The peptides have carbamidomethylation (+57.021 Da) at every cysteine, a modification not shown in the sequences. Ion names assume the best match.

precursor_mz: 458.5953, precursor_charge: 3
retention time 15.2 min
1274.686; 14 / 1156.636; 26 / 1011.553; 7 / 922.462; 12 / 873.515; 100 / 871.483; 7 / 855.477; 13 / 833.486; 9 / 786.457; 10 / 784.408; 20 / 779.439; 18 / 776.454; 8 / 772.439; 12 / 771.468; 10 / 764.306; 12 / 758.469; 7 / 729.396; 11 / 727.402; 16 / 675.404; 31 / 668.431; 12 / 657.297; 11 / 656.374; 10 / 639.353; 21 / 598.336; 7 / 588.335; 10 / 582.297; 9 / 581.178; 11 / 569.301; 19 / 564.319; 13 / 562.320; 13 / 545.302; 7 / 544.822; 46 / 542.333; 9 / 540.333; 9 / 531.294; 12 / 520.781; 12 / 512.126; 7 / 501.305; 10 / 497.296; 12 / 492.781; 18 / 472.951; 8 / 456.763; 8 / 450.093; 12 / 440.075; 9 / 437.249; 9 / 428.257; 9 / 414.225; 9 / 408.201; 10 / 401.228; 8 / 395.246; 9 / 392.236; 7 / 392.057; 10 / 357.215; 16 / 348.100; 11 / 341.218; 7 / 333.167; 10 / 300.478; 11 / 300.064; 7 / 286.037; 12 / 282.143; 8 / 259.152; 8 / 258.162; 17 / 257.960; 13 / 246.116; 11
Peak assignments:
  258.162 a2+
  357.215 int IKD
  428.257 y8-H2O++
  501.305 y9++
  544.822 y10++
  598.336 b5+
  675.404 y6+
  776.454 y7+
  873.515 y8+
  1156.636 b10+
Proposed peptide: VWSKPTTIKDAK (firm, 98%)
PTMs: none | Molecular formula: C63H104N16O18 | Mass error: -5.4 ppm | Intensity explained: 31% | Backbone bonds with an ion: 6 of 11 | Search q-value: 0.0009 | Precursor neutral mass: 1372.764 Da

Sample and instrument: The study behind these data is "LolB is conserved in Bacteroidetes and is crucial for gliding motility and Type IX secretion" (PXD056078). Sample origin: Flavobacterium johnsoniae. Proteins were digested with trypsin. The experiment used timsTOF Pro as its mass spectrometer.